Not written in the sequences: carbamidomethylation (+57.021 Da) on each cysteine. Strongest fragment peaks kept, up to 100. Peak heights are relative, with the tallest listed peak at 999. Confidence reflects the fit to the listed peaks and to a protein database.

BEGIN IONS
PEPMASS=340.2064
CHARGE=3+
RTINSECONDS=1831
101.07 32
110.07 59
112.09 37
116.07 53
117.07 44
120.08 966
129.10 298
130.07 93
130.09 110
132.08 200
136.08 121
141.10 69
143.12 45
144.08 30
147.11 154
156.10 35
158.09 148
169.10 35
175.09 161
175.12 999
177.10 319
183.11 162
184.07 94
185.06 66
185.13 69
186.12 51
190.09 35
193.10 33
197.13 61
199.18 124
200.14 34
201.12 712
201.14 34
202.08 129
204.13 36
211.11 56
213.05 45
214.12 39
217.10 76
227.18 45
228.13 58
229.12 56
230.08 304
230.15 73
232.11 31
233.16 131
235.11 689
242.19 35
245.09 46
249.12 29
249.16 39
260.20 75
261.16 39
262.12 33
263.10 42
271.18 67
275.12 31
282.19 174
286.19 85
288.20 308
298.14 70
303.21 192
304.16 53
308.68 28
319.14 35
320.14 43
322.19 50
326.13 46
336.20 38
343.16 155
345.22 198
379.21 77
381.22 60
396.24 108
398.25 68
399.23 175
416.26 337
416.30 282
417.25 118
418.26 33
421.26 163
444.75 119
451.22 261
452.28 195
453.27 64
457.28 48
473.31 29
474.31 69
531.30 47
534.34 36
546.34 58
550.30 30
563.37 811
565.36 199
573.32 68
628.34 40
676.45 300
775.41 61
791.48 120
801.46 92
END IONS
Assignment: LNDLFLKR, probability 99%
Modified residues: none; Elemental formula: C47H79N13O12; Calculated mass: 1017.5971 Da; Precursor error: +0.3 ppm; Explained intensity: 36%; Bonds covered: 7 of 7; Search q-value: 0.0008; Taxon: Equus caballus; Residues the ladder does not order: none
Labelled peaks: y1 at 175.12; Imm-F at 120.08; y4 at 563.37; y5 at 676.45; y3 at 416.30; y2 at 303.21; y4²⁺ at 282.19; b3 at 343.16; y1-NH3 at 158.09; y6 at 791.48; y7-NH3²⁺ at 444.75; y6²⁺ at 396.24; y2-NH3 at 286.19; y7²⁺ at 453.27; y4-NH3 at 546.34; b2 at 228.13; b2-NH3 at 211.11; b3-NH3 at 326.13; Imm-R-NH3 at 112.09; a2 at 200.14

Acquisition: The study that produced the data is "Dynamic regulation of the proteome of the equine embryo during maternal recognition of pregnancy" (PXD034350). Organism of origin: Equus caballus. Recorded for this sample: material: embryo (conceptus). The digesting enzyme was trypsin. The instrument was Q Exactive HF, and the fragmentation method was HCD.